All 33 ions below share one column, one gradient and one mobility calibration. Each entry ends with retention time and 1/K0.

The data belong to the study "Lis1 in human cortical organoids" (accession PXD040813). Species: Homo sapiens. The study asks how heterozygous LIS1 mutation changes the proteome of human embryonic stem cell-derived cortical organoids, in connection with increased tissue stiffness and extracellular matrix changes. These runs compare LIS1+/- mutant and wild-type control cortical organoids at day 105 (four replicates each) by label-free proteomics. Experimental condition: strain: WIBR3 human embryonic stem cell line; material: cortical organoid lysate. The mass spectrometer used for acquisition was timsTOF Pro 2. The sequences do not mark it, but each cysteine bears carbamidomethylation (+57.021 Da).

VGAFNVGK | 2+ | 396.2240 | 19.9 min | 0.704
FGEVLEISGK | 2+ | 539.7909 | 45.6 min | 0.809
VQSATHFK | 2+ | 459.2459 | 3.8 min | 0.783
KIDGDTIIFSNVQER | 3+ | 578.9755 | 46.6 min | 0.792
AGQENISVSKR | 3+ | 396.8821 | 6.5 min | 0.683
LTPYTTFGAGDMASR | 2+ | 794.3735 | 48.0 min | 0.984
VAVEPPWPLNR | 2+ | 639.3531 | 57.3 min | 0.884
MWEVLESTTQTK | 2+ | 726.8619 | 50.3 min | 0.972
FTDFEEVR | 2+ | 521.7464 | 34.5 min | 0.825
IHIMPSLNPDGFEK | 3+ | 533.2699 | 54.8 min | 0.766
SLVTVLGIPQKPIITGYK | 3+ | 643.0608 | 66.3 min | 0.886
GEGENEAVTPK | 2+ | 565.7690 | 8.2 min | 0.845
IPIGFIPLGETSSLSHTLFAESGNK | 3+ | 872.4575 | 86.1 min | 0.969
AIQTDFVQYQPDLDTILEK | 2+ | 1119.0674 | 75.7 min | 1.186
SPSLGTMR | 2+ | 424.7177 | 16.0 min | 0.748
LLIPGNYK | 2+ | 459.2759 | 38.2 min | 0.762
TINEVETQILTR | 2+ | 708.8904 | 47.9 min | 0.950
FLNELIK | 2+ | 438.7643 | 47.8 min | 0.773
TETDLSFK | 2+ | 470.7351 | 23.9 min | 0.768
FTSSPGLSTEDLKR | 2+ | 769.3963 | 30.4 min | 1.008
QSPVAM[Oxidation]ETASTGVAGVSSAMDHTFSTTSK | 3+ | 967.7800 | 52.7 min | 1.106
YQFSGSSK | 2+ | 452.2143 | 9.1 min | 0.763
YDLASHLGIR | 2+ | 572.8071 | 42.1 min | 0.874
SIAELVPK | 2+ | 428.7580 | 37.5 min | 0.750
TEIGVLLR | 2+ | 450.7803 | 44.5 min | 0.787
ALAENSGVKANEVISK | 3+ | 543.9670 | 23.4 min | 0.811
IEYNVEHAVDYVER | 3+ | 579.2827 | 47.2 min | 0.822
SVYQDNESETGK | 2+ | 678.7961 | 9.0 min | 0.907
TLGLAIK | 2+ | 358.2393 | 32.9 min | 0.686
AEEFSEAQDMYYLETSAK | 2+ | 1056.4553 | 58.9 min | 1.143
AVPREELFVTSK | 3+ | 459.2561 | 32.3 min | 0.727
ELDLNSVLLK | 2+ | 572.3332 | 62.6 min | 0.878
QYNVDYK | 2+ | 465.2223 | 14.3 min | 0.780